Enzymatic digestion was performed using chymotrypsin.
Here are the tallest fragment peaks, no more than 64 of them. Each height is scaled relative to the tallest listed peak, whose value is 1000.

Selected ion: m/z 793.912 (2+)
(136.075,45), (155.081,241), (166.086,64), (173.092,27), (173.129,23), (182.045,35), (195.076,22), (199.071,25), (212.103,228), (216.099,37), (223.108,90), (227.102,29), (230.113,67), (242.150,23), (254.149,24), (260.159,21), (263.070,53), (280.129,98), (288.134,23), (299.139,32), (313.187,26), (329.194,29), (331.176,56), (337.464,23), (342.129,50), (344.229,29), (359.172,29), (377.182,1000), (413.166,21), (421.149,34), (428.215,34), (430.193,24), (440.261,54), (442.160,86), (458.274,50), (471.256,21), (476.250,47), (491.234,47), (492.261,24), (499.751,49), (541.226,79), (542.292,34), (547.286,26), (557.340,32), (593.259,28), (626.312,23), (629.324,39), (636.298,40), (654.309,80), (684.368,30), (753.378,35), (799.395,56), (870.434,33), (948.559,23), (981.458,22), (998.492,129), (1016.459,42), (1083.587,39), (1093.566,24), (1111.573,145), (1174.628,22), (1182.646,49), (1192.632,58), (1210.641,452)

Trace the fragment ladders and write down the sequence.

At charge 2+, a precursor m/z of 793.912 gives a neutral mass of 1585.809 Da.

y ions in order from the C-terminus, measured from water plus a proton (19.018):
y1 166.086: +147.068 = F
y2 223.108: +57.022 = G
y3 280.129: +57.021 = G
y4 377.182: +97.053 = P
y5 476.250: +99.068 = V
Delta (MH+ - last y): 1110.57 = residues left unassigned

We read the b series from the N-terminus, starting from a proton (1.007):
b ion 344.229: +343.222 = residues left unassigned
b ion 458.274: +114.045 = N
b ion 684.368: +226.094 = tentatively E + P, order unknown
b ion 799.395: +115.027 = D
b ion 870.434: +71.039 = A
b ion 998.492: +128.058 = Q
b ion 1111.573: +113.081 = L/I
b ion 1210.641: +99.068 = V

Sequence with mass gaps: <gap 343.222>N<gap 226.094>DAQLVPGGF. I and L are not distinguished.

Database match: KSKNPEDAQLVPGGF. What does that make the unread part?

Gap 343.222 -> KSK (343.222)
Gap 226.094 -> PE (226.095)
Whole peptide: calculated 1585.810 Da, measured 1585.809.

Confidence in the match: 99%
Ions assigned:
m/z 155.081: internal-PG
m/z 166.086: y1
m/z 212.103: internal-NP
m/z 223.108: y2
m/z 227.102: internal-PE
m/z 242.150: internal-QL
m/z 254.149: internal-VPG
m/z 280.129: y3
m/z 313.187: internal-AQL
m/z 342.129: internal-PED
m/z 344.229: b3
m/z 359.172: y4-H2O
m/z 377.182: y4
m/z 413.166: internal-PEDA
m/z 428.215: internal-DAQL
m/z 440.261: b4-H2O
m/z 458.274: b4
m/z 476.250: y5
m/z 491.234: b9-NH3++
m/z 499.751: b9++
m/z 541.226: internal-PEDAQ
m/z 547.286: b10-H2O++
m/z 654.309: internal-PEDAQL
m/z 684.368: b6
m/z 799.395: b7
m/z 870.434: b8
m/z 981.458: b9-NH3
m/z 998.492: b9
m/z 1083.587: a10
m/z 1093.566: b10-H2O
m/z 1111.573: b10
m/z 1182.646: a11
m/z 1192.632: b11-H2O
m/z 1210.641: b11